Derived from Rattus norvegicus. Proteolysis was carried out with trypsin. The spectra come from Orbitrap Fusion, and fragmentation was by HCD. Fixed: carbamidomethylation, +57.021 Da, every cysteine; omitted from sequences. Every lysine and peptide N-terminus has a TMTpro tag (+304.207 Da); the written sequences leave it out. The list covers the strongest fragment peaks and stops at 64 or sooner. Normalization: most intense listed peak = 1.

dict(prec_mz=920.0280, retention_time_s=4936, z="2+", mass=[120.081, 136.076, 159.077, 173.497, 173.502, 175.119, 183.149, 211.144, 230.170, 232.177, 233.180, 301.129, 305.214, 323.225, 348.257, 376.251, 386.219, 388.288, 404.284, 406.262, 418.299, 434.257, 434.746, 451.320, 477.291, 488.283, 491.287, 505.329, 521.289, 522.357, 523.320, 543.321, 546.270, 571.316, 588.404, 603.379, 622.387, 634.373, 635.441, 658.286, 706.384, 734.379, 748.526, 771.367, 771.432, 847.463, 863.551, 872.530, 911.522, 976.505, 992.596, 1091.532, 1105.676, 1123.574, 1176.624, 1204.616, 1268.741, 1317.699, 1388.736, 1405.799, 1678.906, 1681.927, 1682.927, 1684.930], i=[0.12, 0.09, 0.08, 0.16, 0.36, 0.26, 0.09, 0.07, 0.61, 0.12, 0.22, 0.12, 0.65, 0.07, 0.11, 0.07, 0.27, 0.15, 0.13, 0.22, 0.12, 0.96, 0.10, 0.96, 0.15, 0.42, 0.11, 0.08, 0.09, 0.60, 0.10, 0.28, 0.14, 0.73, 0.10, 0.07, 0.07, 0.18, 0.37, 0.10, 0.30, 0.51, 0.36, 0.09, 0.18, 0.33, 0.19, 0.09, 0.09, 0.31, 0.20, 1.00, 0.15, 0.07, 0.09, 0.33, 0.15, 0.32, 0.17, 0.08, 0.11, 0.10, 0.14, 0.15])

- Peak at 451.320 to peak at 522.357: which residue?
  Gap: 71.037 | Match: alanine (A) | Residue mass: 71.037

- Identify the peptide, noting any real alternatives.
  EHYLEDILAK
Confidence in the match: 0.99

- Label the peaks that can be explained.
  136.08 → immonium Y
301.13 → int HY
305.21 → whole tag
406.26 → a1
434.26 → b1
451.32 → y1
488.28 → y6-NH3++
505.33 → y2-NH3
522.36 → y2
543.32 → a2
546.27 → b6++
571.32 → b2
635.44 → y3
706.38 → a3
734.38 → b3
748.53 → y4
847.46 → b4
863.55 → y5
911.52 → precursor-NH3++
976.51 → b5
992.60 → y6
1091.53 → b6
1105.68 → y7
1176.62 → a7
1204.62 → b7
1268.74 → y8
1317.70 → b8
1388.74 → b9
1405.80 → y9

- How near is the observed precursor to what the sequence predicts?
  By calculation the m/z is 920.0290, which means an error of -1.1 ppm.

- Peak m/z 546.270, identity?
  That peak, m/z 546.270, is b6++: the first 6 residues (EHYLED), charge 2+.